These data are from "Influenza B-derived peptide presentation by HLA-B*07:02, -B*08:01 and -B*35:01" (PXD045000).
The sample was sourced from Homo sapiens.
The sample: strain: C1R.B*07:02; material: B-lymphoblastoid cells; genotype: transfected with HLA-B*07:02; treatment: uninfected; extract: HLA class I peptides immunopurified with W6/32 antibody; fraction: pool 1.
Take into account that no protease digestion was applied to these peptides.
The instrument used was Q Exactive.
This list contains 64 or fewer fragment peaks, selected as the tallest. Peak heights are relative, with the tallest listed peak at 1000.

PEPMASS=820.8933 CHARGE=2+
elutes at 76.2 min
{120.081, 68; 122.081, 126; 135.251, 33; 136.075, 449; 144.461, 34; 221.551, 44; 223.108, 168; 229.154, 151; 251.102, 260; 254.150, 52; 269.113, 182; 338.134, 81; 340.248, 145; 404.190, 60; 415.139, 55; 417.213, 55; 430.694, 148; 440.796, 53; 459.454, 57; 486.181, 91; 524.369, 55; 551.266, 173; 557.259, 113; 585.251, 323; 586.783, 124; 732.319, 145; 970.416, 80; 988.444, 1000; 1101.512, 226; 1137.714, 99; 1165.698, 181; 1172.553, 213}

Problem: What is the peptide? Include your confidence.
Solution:
1. SPDDAVFQQIALSYS | firm, 99%

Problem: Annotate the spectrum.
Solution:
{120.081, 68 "immonium F"; 122.081, 126 "unassigned"; 135.251, 33 "unassigned"; 136.075, 449 "immonium Y"; 144.461, 34 "unassigned"; 221.551, 44 "unassigned"; 223.108, 168 "unassigned"; 229.154, 151 "unassigned"; 251.102, 260 "y2-H2O"; 254.150, 52 "unassigned"; 269.113, 182 "y2"; 338.134, 81 "y3-H2O"; 340.248, 145 "unassigned"; 404.190, 60 "int(FQQ)"; 415.139, 55 "b4"; 417.213, 55 "unassigned"; 430.694, 148 "unassigned"; 440.796, 53 "unassigned"; 459.454, 57 "unassigned"; 486.181, 91 "b5"; 524.369, 55 "unassigned"; 551.266, 173 "unassigned"; 557.259, 113 "a6"; 585.251, 323 "b6"; 586.783, 124 "unassigned"; 732.319, 145 "b7"; 970.416, 80 "b9-H2O"; 988.444, 1000 "b9"; 1101.512, 226 "b10"; 1137.714, 99 "unassigned"; 1165.698, 181 "unassigned"; 1172.553, 213 "b11"}